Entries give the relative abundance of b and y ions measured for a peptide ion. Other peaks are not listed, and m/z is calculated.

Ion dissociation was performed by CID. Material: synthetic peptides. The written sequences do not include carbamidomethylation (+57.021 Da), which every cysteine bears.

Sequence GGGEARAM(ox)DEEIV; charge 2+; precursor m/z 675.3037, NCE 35
231.170 2% (y2)
300.148 1% (b7^2)
301.114 1% (b4)
360.213 1% (y3)
372.151 1% (b5)
431.180 1% (b9^2)
489.255 1% (y4)
495.701 1% (b10^2)
525.250 1% (y9^2)
528.253 3% (b6)
560.222 30% (b11^2)
589.772 1% (y10^2)
599.290 2% (b7)
604.282 1% (y5)
616.764 100% (b12^2)
618.282 1% (y11^2)
746.325 3% (b8)
751.318 1% (y6)
822.355 1% (y7)
861.352 2% (b9)
978.456 1% (y8)
990.395 3% (b10)
1049.493 1% (y9)
1119.437 14% (b11)
1232.521 1% (b12)
1235.557 1% (y11)

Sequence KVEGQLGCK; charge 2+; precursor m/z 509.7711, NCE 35
147.113 1% (y1)
228.171 5% (b2)
239.128 1% (y4^2)
303.157 2% (y5^2)
307.143 4% (y2)
328.192 2% (b6^2)
357.213 9% (b3)
364.165 16% (y3)
396.189 5% (y7^2)
414.235 3% (b4)
436.718 4% (b8^2)
445.724 3% (y8^2)
477.249 26% (y4)
542.293 5% (b5)
605.308 5% (y5)
655.377 18% (b6)
662.329 53% (y6)
712.399 5% (b7)
791.372 100% (y7)
872.429 15% (b8)
890.440 83% (y8)

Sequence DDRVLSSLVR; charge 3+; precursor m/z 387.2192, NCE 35
137.597 1% (y2^2)
175.119 28% (y1)
194.139 5% (y3^2)
231.061 4% (b2)
243.619 3% (b4^2)
274.187 80% (y2)
281.171 1% (y5^2)
300.161 95% (b5^2)
337.713 9% (y6^2)
343.677 52% (b6^2)
387.162 8% (b3)
387.193 8% (b7^2)
387.248 8% (y7^2)
387.271 8% (y3)
443.735 38% (b8^2)
465.298 13% (y8^2)
474.303 49% (y4)
486.231 44% (b4)
493.269 4% (b9^2)
522.812 2% (y9^2)
561.336 100% (y5)
599.315 47% (b5)
674.420 3% (y6)
686.347 11% (b6)
773.379 5% (b7)
773.488 5% (y7)
886.463 1% (b8)

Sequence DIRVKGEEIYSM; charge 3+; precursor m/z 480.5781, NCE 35
150.058 6% (y1)
193.113 1% (b3^2)
229.118 1% (b2)
237.090 8% (y2)
306.695 1% (b5^2)
385.219 3% (b3)
400.154 2% (y3)
464.248 6% (b8^2)
484.288 1% (b4)
513.238 1% (y4)
520.790 7% (b9^2)
528.258 1% (y9^2)
602.322 27% (b10^2)
612.383 1% (b5)
642.280 1% (y5)
645.838 100% (b11^2)
669.404 1% (b6)
771.323 1% (y6)
798.447 1% (b7)
828.344 1% (y7)
927.489 1% (b8)
956.439 1% (y8)
1040.573 1% (b9)

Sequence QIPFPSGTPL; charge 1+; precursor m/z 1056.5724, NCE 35
330.202 1% (y3)
339.203 1% (b3)
387.224 1% (y4)
474.256 1% (y5)
486.271 1% (b4)
571.309 40% (y6)
583.324 1% (b5)
670.356 1% (b6)
718.377 1% (y7)
727.377 2% (b7)
815.430 100% (y8)
828.425 28% (b8)
925.478 2% (b9)
928.514 1% (y9)

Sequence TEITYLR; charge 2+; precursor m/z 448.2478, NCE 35
175.119 5% (y1)
231.098 55% (b2)
288.203 6% (y2)
333.203 3% (y5^2)
344.182 14% (b3)
397.724 2% (y6^2)
451.266 1% (y3)
552.314 43% (y4)
608.293 1% (b5)
665.398 100% (y5)
721.377 1% (b6)
794.441 2% (y6)

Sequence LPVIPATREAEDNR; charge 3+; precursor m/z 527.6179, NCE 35
175.119 1% (y1)
211.144 8% (b2)
267.119 1% (y4^2)
289.162 30% (y2)
302.638 1% (y5^2)
310.213 23% (b3)
367.159 1% (y6^2)
404.189 1% (y3)
423.297 18% (b4)
424.771 5% (b8^2)
445.210 1% (y7^2)
489.293 1% (b9^2)
495.734 2% (y8^2)
520.349 1% (b5)
531.252 1% (y9^2)
579.779 100% (y10^2)
589.332 1% (b11^2)
591.386 2% (b6)
604.269 1% (y5)
636.321 35% (y11^2)
646.846 21% (b12^2)
685.855 62% (y12^2)
692.434 1% (b7)
703.867 1% (b13^2)
733.311 1% (y6)
734.381 36% (y13^2)
848.535 1% (b8)
889.412 1% (y7)
977.578 1% (b9)
990.460 1% (y8)
1061.497 1% (y9)
1158.550 1% (y10)

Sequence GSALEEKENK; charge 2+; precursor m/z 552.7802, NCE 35
216.098 15% (b3)
261.156 51% (y2)
324.172 9% (y5^2)
329.182 16% (b4)
358.185 13% (b7^2)
390.198 12% (y3)
445.235 63% (y7^2)
458.225 27% (b5)
479.727 19% (b9^2)
480.753 65% (y8^2)
518.293 62% (y4)
524.269 26% (y9^2)
587.267 2% (b6)
647.336 70% (y5)
715.362 27% (b7)
776.378 100% (y6)
844.405 38% (b8)
889.463 24% (y7)
958.448 26% (b9)
960.500 17% (y8)

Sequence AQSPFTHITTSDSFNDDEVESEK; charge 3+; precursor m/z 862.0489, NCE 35
246.619 1% (y4^2)
276.155 3% (y2)
287.135 3% (b3)
296.153 1% (y5^2)
363.187 25% (y3)
384.188 2% (b4)
385.185 1% (b7^2)
418.188 1% (y7^2)
441.727 3% (b8^2)
492.230 34% (y4)
492.251 34% (b9^2)
531.256 2% (b5)
532.723 4% (y9^2)
542.775 3% (b10^2)
586.291 4% (b11^2)
591.298 24% (y5)
606.257 11% (y10^2)
632.304 3% (b6)
643.804 15% (b12^2)
649.773 12% (y11^2)
687.320 25% (b13^2)
707.286 6% (y12^2)
720.341 16% (y6)
750.802 12% (y13^2)
760.854 29% (b14^2)
769.363 11% (b7)
801.326 20% (y14^2)
817.876 29% (b15^2)
835.368 40% (y7)
875.389 9% (b16^2)
882.447 16% (b8)
908.392 5% (y16^2)
932.903 10% (b17^2)
950.395 51% (y8)
976.921 2% (y17^2)
983.495 24% (b9)
997.424 26% (b18^2)
1027.445 2% (y18^2)
1046.958 54% (b19^2)
1064.438 88% (y9)
1084.542 19% (b10)
1100.979 4% (y19^2)
1111.480 71% (b20^2)
1149.506 65% (y20^2)
1154.996 9% (b21^2)
1171.574 12% (b11)
1193.022 100% (y21^2)
1211.506 45% (y10)
1219.517 33% (b22^2)
1257.051 1% (y22^2)
1286.601 15% (b12)
1298.538 24% (y11)
1373.633 8% (b13)
1413.565 7% (y12)
1500.597 4% (y13)
1601.645 1% (y14)
1702.693 1% (y15)
1749.771 1% (b16)

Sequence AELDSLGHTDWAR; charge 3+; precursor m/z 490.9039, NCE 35
175.119 1% (y1)
201.087 9% (b2)
216.621 1% (y3^2)
246.156 1% (y2)
274.135 1% (y4^2)
314.171 2% (b3)
393.188 1% (y6^2)
412.201 1% (b8^2)
421.699 3% (y7^2)
429.198 1% (b4)
432.235 1% (y3)
462.725 1% (b9^2)
516.230 1% (b5)
520.238 1% (b10^2)
521.757 4% (y9^2)
547.262 1% (y4)
579.270 21% (y10^2)
613.278 1% (b11^2)
629.314 1% (b6)
635.812 100% (y11^2)
648.310 1% (y5)
648.796 1% (b12^2)
686.336 1% (b7)
700.334 2% (y12^2)
785.369 1% (y6)
823.394 1% (b8)
842.390 1% (y7)
955.474 1% (y8)
1039.469 1% (b10)
1042.506 1% (y9)

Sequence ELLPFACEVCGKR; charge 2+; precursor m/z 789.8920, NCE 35
243.134 2% (b2)
303.214 1% (y2)
356.218 1% (b3)
360.235 2% (y3)
453.271 1% (b4)
454.707 1% (y7^2)
490.226 3% (y8^2)
520.266 4% (y4)
563.760 2% (y9^2)
600.339 1% (b5)
612.287 100% (y10^2)
619.334 4% (y5)
668.829 22% (y11^2)
671.376 2% (b6)
725.371 4% (y12^2)
748.377 3% (y6)
831.407 1% (b7)
908.408 10% (y7)
960.450 1% (b8)
979.445 9% (y8)
1059.518 1% (b9)
1126.513 3% (y9)
1219.549 1% (b10)
1223.566 28% (y10)
1276.570 1% (b11)
1336.650 1% (y11)
1404.665 1% (b12)
1449.734 1% (y12)

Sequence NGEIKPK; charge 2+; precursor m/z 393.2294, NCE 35
147.113 4% (y1)
172.072 27% (b2)
243.176 3% (y4^2)
244.166 45% (y2)
301.114 64% (b3)
307.697 1% (y5^2)
320.177 1% (b6^2)
336.208 43% (y6^2)
372.261 31% (y3)
414.198 15% (b4)
485.345 100% (y4)
542.293 2% (b5)
614.387 25% (y5)
639.346 6% (b6)
671.409 19% (y6)

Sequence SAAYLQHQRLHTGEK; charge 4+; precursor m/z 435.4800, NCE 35
147.113 1% (y1)
159.076 4% (b2)
167.092 1% (y3^2)
191.099 1% (y5^3)
217.616 1% (y4^2)
230.114 1% (b3)
276.155 1% (y2)
280.828 1% (y7^3)
286.145 1% (y5^2)
323.514 1% (y8^3)
333.177 1% (y3)
342.687 1% (y6^2)
369.200 1% (y9^3)
386.193 1% (b7^2)
390.212 1% (b10^3)
393.177 1% (b4)
411.886 1% (y10^3)
420.738 1% (y7^2)
449.581 3% (y11^3)
450.222 3% (b8^2)
484.767 1% (y8^2)
488.588 1% (b13^3)
503.936 12% (y12^3)
506.261 1% (b5)
527.615 100% (y13^3)
528.273 100% (b9^2)
531.602 1% (b14^3)
551.294 8% (y14^3)
553.297 5% (y9^2)
571.283 1% (y5)
617.326 1% (y10^2)
634.320 1% (b6)
653.344 1% (b11^2)
673.868 1% (y11^2)
684.367 1% (y6)
703.868 1% (b12^2)
771.378 1% (b7)
1168.622 1% (b10)